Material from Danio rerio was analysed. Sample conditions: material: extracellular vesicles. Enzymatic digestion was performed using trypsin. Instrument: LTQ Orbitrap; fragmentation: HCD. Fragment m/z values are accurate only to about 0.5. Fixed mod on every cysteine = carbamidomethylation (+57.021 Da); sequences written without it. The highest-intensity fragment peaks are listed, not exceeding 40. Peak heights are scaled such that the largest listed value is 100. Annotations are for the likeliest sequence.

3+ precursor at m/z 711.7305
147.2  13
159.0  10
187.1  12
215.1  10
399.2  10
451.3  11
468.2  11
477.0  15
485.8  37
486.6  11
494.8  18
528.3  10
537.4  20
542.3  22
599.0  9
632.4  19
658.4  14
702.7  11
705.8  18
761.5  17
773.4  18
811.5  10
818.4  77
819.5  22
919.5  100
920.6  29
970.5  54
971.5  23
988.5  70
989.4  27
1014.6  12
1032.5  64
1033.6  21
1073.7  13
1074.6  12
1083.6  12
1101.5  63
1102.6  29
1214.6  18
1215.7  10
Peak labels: y1 +K = 147.2 | y6 = 632.4 | y7 +E = 761.5 | y8 +G = 818.4 | y9 +T = 919.5 | y10 +L = 1032.5 | b7 = 773.4 | b8^2+ +Q = 451.3 | b9 +S = 988.5 | b9^2+ = 494.8 | b10 +I = 1101.5 | b11 +L = 1214.6 | y5-NH3 = 528.3 | b9-H2O = 970.5 | b10-H2O = 1083.6 | b11-H2O^2+ = 599.0 | b5-NH3 or b10-H2O^2+ = 542.3 | b6 or b12^2+ = 658.4 | y10-H2O or y19-H2O^2+ = 1014.6 | precursor-H2O^3+ = 705.8 | y8 iso1 = 819.5 | y9 iso1 = 920.6 | b9-H2O iso1 = 971.5 | b9 iso1 = 989.4 | y10 iso1 = 1033.6 | b10 iso1 = 1102.6 | b11 iso1 = 1215.7
Assignment: STTLRVDQSILTGESVSVIK
Est. probability: 60%
Lower-ranked matches: STTLRVDQSILTGESVSVLK [35%]
These differ only by I and L, which have the same mass.
Observed mass: 2132.170 Da